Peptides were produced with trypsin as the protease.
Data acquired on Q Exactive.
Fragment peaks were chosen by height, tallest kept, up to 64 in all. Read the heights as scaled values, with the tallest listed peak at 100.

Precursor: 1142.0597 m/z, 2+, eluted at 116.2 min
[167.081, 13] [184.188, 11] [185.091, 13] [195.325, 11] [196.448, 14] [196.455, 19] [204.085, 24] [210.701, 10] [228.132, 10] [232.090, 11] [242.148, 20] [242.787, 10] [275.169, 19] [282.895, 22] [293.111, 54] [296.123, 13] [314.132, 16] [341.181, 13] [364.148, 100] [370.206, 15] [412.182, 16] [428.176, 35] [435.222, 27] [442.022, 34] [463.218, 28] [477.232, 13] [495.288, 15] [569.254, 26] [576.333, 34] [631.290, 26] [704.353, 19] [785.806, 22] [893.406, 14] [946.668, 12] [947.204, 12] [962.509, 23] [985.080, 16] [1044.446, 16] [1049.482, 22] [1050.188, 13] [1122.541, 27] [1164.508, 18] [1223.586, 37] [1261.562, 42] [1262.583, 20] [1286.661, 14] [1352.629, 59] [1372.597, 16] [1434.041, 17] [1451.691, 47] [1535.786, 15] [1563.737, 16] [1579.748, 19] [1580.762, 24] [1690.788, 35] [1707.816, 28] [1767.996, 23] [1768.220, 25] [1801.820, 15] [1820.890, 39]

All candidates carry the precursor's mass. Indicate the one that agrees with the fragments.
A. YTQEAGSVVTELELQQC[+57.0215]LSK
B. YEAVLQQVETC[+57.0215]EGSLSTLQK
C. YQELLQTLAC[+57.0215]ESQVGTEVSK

The answer is YEAVLQQVETC[+57.0215]EGSLSTLQK, option B.

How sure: near certain, 99%
Ion assignments:
ion	m/z
y2	275.17
y5	576.33
y9	962.51
y10	1122.54
y11	1223.59
y12	1352.63
y13	1451.69
y14	1579.75
y15	1707.82
y16	1820.89
b2	293.11
b3	364.15
b4	463.22
b6	704.35
y15-NH3	1690.79
a4	435.22
int QV	228.13
int LQ	242.15
int LQQ	370.21
y14 M+1	1580.76